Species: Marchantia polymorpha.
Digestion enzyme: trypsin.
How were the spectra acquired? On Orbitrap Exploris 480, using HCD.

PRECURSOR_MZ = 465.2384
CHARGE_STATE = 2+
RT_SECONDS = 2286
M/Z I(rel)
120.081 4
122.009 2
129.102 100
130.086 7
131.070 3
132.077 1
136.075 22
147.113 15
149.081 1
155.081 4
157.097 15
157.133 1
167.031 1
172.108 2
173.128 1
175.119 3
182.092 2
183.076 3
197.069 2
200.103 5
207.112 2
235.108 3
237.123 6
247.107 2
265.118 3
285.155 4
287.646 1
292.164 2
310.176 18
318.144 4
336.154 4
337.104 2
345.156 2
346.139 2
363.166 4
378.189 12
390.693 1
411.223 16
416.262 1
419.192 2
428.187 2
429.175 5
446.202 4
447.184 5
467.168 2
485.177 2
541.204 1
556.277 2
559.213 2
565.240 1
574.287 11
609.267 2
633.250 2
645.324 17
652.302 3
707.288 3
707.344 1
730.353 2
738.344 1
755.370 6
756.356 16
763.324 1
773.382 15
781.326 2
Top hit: GVQAYTYK (0.99)
Precursor error: -3.4 ppm
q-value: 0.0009
Protein match: non-specific serine/threonine protein kinase (AXG93_163s1430, A0A176VCD3)
Position in protein: 564-571
Species: Marchantia polymorpha
Precursor neutral mass: 928.462 Da
Residues whose order the peaks leave open: G1-V2
Fragment assignments: 129.10 is a2; 130.09 is y1-17; 136.08 is immonium Y; 147.11 is y1; 157.10 is b2; 172.11 is QA-28 internal; 200.10 is QA internal; 207.11 is AY-28 internal; 235.11 is AY internal; 237.12 is YT-28 internal; 247.11 is YT-18 internal; 265.12 is YT internal; 285.16 is b3; 287.65 is y4^2+; 292.16 is y2-18; 310.18 is y2; 318.14 is AYT-18 internal; 336.15 is AYT internal; 363.17 is QAY internal; 378.19 is y6-18^2+; 411.22 is y3; 556.28 is y4-18; 574.29 is y4; 645.32 is y5; 755.37 is y6-18; 756.36 is y6-17; 773.38 is y6